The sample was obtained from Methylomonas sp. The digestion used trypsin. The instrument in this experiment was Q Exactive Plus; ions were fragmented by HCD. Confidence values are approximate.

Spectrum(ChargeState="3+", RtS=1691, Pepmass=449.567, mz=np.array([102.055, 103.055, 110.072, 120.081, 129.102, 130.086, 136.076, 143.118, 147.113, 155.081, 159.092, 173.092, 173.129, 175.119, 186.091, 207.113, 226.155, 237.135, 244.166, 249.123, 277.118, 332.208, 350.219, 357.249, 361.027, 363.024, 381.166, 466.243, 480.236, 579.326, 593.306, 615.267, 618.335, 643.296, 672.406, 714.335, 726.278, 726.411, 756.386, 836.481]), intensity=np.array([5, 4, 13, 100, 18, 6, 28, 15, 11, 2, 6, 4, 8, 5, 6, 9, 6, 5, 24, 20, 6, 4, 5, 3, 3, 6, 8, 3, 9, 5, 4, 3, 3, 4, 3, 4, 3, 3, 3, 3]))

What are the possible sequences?
FEAYGWHVIPK
Estimated probability: 99%

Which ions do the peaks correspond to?
Imm-E = 102.055; Imm-H = 110.072; Imm-F = 120.081; y1-H2O = 129.102; y1-NH3 = 130.086; Imm-Y = 136.076; y1 = 147.113; Imm-W = 159.092; y2-H2O = 226.155; internal HV = 237.135; y2 = 244.166; a2 = 249.123; b2 = 277.118; internal HVI = 350.219; y3 = 357.249; internal GWH = 381.166; internal GWHV = 480.236; y7 = 836.481

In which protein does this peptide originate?
Transketolase (A1332_24460, A0A177MTV4, Methylomonas methanica), residues 211 to 221; number of other genes with the same peptide: 5.